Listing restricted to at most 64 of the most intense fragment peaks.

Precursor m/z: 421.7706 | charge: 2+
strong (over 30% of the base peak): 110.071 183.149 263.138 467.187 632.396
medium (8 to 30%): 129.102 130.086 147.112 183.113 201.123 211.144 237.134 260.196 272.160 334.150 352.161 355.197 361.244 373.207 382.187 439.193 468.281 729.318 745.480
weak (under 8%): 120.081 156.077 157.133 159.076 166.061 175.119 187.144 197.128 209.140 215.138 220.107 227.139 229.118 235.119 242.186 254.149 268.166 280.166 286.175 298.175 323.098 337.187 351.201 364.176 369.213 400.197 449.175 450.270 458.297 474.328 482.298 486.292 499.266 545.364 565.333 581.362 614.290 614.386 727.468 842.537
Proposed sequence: PLSALTLK (high, 99%)
Monoisotopic mass: 841.5273 Da
Intensity explained: 42%
Bonds covered: 7 of 7
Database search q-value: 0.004
Neutral mass: 841.527 Da
Order not shown by the fragments: none
Assigned peaks:
147.112	y1
260.196	y2
361.244	y3
474.328	y4
545.364	y5
632.396	y6
745.480	y7
211.144	b2
298.175	b3
369.213	b4
482.298	b5
129.102	y1-18
130.086	y1-17
242.186	y2-18
614.386	y6-18
727.468	y7-18
280.166	b3-18
351.201	b4-18
565.333	b6-18
183.149	a2
842.537	prec
254.149	internal-LSA-18
268.166	internal-ALT-18
272.160	internal-LSA
286.175	internal-ALT
373.207	internal-SALT

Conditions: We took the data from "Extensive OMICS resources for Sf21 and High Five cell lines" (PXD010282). The study's record names Spodoptera frugiperda and Trichoplusia ni. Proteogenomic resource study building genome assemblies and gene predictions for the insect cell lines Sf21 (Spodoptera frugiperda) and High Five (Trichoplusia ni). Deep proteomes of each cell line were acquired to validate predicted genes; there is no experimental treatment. Experimental condition: strain: Sf21; material: cells; extract: tryptic peptides, high pH reversed-phase prefractionated; method: MaxQuant Andromeda peak list, HCD FTMS. Proteins were cut into peptides with trypsin. Fragment m/z values are singly charged equivalents where a charge could be assigned, and as recorded otherwise.